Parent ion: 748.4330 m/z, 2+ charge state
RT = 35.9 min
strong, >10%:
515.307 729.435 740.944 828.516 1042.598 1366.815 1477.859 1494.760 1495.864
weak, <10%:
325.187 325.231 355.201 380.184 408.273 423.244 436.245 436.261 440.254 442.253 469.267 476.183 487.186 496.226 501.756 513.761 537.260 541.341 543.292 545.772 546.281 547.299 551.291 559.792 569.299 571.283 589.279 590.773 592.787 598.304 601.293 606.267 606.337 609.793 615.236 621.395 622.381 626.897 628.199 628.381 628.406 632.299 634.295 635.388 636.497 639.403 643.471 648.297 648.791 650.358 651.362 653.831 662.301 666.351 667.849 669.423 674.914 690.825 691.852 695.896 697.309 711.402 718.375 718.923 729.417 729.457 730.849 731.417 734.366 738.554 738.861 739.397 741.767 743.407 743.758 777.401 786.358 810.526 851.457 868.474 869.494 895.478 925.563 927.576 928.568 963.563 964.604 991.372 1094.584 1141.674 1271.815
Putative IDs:
- EPKVDVVTLGPSVR - confident
Precursor mass error: +7.3 ppm
Share of listed intensity explained: 39%
Bonds covered: 9 of 13
Observed mass: 1494.851 Da
Ions assigned:
- 515.307: y5
- 628.381: y6
- 729.417: y7
- 828.516: y8
- 927.576: y9
- 1042.598: y10
- 1141.674: y11
- 635.388: y12^2
- 1366.815: y13
- 355.201: b3
- 569.299: b5
- 868.474: b8
- 440.254: y4-H2O
- 674.914: y13-H2O^2
- 436.261: b4-H2O
- 551.291: b5-H2O
- 650.358: b6-H2O
- 851.457: b8-NH3
- 963.563: b9-H2O
- 1495.864: parent

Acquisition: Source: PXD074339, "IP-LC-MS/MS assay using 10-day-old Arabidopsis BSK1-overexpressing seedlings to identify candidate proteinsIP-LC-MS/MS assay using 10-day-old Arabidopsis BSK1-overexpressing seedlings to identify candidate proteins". The sample is from Arabidopsis thaliana. The sample: material: seedlings; time: 10 days; extract: anti-GFP immunoprecipitation. The proteins were cleaved with trypsin. Instrument = timsTOF Pro; fragmentation = CID.